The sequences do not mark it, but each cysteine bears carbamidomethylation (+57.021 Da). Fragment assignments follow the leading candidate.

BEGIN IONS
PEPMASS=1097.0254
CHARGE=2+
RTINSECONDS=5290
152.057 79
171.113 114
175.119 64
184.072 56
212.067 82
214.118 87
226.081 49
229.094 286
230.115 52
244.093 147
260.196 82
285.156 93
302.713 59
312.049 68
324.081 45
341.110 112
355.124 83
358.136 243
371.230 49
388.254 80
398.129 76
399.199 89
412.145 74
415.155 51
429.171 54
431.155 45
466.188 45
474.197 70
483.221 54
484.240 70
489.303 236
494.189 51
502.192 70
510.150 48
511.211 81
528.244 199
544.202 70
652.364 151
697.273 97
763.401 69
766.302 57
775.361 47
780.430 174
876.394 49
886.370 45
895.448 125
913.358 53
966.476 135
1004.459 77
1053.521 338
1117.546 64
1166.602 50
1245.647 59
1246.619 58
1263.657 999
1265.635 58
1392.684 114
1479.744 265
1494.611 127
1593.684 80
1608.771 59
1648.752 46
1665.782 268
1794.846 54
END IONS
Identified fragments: b2 (171.113), VN internal (214.118), NE-H2O internal (226.081), NN internal (229.094), TQ internal (230.115), NE internal (244.093), y2 (260.196), b3 (285.156), NNE internal (358.136), y3-NH3 (371.230), y3 (388.254), b4 (399.199), NNEG internal (415.155), PLSAD internal (484.240), y4 (489.303), b5-NH3 (511.211), b5 (528.244), y5 (652.364), b7-NH3 (697.273), y6-NH3 (763.401), y6 (780.430), y7 (895.448), b9-NH3 (913.358), y8 (966.476), y9 (1053.521), y10 (1166.602), y11-H2O (1245.647), y11-NH3 (1246.619), y11 (1263.657), y12 (1392.684), y13 (1479.744), y14 (1608.771), y15-NH3 (1648.752), y15 (1665.782), y16 (1794.846)
ID: AVNNEGESEPLSADQYTQIK
Confidence: 99%
Precursor error: +5.9 ppm
Cleavages seen: 17 of 19
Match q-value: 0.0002
Taxon: Caenorhabditis elegans
Neutral mass: 2192.036 Da
Residues whose order the peaks leave open: A1-V2, I19-K20

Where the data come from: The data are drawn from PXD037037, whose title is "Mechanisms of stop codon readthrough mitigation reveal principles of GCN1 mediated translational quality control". Species listed for the study: Caenorhabditis elegans and Homo sapiens. The protease here was trypsin. Mass spectrometer: Q Exactive HF. Fragmentation method: HCD.